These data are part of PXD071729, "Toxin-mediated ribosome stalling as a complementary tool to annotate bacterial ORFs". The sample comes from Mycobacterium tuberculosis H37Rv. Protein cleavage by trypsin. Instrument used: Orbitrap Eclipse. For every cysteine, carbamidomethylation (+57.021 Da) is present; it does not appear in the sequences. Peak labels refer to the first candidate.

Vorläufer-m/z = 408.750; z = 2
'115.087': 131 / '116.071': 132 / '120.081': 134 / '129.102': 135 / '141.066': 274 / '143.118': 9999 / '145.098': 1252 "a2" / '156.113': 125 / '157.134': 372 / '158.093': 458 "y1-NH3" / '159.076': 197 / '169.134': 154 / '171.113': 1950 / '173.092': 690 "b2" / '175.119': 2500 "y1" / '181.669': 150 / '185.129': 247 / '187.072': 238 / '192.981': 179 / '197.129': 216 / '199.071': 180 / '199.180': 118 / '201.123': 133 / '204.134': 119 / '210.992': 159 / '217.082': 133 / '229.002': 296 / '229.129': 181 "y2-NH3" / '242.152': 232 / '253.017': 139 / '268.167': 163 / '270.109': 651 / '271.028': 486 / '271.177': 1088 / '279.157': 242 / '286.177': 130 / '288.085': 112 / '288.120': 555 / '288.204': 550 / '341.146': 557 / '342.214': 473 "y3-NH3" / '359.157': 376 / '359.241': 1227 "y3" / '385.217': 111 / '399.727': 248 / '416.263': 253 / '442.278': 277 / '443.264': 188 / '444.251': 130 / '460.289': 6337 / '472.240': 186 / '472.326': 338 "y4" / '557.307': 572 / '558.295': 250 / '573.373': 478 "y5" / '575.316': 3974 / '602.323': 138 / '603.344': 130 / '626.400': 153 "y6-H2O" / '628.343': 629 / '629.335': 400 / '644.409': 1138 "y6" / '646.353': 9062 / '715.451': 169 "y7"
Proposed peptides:
1) TAATLLAR, probability 98%
Bond coverage: 6 of 7
From protein: 5'-3' exonuclease (Rv2090, P9WNU3)
Species: Mycobacterium tuberculosis
Measured neutral mass: 815.485 Da